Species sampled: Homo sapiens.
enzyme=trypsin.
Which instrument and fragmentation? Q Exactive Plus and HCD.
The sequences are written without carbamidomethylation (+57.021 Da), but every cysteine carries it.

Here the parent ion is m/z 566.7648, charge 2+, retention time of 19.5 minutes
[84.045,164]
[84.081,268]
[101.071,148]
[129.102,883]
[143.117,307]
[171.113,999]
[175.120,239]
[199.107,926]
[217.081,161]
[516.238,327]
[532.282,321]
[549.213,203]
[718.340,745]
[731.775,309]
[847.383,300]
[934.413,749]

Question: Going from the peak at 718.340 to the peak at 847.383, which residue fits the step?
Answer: The difference is 129.043, which corresponds to glutamate (E), residue mass 129.043.

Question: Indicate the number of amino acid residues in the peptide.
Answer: 11 amino acid residues.

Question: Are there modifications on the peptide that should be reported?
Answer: No, none to report.

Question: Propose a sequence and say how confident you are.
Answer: TPSEGEAGTQR
Confidence: 99%

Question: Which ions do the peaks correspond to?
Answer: {"y1": 175.120, "y5": 532.282, "y7": 718.340, "y8": 847.383, "y9": 934.413, "y10^2": 516.238, "b2": 199.107, "a2": 171.113, "int SE": 217.081, "imm(E-H2O)": 84.045, "imm(Q)": 101.071}

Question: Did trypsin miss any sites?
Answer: None present.

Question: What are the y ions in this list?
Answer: y1, y5, y7, y8, y9 and y10.

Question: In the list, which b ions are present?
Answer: b2.